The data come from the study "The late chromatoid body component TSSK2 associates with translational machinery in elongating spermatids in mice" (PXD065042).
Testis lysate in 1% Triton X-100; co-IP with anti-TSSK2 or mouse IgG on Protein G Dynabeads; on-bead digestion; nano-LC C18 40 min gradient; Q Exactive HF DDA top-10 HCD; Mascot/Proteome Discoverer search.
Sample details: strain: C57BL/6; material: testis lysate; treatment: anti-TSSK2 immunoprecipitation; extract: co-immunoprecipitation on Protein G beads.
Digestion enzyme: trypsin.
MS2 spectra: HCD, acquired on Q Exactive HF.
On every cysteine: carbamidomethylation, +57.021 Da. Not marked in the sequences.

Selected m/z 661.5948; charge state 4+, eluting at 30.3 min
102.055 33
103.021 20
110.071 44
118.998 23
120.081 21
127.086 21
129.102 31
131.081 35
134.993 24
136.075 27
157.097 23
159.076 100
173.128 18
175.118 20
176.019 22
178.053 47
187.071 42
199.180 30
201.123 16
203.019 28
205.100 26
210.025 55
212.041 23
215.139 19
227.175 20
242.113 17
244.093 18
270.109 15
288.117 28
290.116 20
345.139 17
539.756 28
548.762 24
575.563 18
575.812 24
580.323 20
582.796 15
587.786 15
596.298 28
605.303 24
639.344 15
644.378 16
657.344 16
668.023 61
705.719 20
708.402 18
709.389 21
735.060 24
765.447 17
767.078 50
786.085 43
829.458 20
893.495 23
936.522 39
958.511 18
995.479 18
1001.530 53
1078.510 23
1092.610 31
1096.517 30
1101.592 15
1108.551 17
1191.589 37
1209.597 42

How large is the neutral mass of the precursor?
M = (m/z − 1.00728) × 4 = 2642.350 Da.

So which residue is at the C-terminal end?
R, arginine.

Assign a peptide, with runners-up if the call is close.
1. TGEGPSLSEQELQKVSTGLEELRR, 0.99

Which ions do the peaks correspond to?
175.118,y1
580.323,y10 2+
644.378,y11 2+
708.402,y12 2+
829.458,y14 2+
893.495,y15 2+
1001.530,y17 2+
668.023,y17 3+
705.719,y18 3+
1101.592,y19 2+
767.078,y20 3+
786.085,y21 3+
159.076,b2
288.117,b3
345.139,b4
270.109,b3-H2O
131.081,a2
657.344,prec-NH3 4+
242.113,int(GPS)
244.093,int(GEG)
102.055,immonium E

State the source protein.
Testis-specific serine kinase substrate (Tsks, O54887), residues 302 to 325.

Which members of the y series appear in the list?
y1, y10, y11, y12, y14, y15, y17, y18, y19, y20 and y21.

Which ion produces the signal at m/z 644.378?
You are looking at y11 2+ at m/z 644.378, which corresponds to the last 11 residues (KVSTGLEELRR), charge 2+.